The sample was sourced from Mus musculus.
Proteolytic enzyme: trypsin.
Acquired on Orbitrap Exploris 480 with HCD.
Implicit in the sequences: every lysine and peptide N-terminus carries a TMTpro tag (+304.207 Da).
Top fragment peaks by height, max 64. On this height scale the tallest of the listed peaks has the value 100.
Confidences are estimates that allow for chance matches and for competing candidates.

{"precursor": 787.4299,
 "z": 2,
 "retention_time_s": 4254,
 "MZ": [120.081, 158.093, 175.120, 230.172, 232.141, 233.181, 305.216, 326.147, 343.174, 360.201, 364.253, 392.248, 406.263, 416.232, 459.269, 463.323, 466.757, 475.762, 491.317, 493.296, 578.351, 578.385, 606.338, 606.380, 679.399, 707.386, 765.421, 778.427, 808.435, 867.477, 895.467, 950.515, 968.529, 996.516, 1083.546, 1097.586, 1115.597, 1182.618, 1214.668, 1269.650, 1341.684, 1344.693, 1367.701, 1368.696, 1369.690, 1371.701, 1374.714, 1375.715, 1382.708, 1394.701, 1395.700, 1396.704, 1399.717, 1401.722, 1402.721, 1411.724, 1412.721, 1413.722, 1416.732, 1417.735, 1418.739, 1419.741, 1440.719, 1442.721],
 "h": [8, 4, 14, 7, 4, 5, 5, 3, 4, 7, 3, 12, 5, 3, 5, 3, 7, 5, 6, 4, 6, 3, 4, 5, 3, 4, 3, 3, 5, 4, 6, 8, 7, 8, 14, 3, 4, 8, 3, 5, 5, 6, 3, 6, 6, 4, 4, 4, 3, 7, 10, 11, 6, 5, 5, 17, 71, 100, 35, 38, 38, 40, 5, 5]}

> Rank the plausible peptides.
SVSTSTTFVQGR
Conf.: very high, 99%

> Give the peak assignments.
1083.546 -> y10 | 175.120 -> y1 | 392.248 -> b1 | 1182.618 -> y11 | 996.516 -> y9 | 950.515 -> b7-H2O | 120.081 -> F immonium | 968.529 -> b7 | 360.201 -> y3 | 895.467 -> y8 | 491.317 -> b2 | 578.351 -> b3 | 808.435 -> y7 | 305.216 -> whole tag | 459.269 -> y4 | 343.174 -> y3-NH3 | 867.477 -> b6 | 158.093 -> y1-NH3 | 232.141 -> y2 | 606.338 -> y5 | 707.386 -> y6 | 1115.597 -> b8 | 1097.586 -> b8-H2O | 1214.668 -> b9 | 1382.708 -> b11-NH3 | 778.427 -> prec-H2O²⁺ | 364.253 -> a1 | 679.399 -> b4 | 463.323 -> a2

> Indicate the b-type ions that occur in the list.
b1, b2, b3, b4, b6, b7, b8 and b9.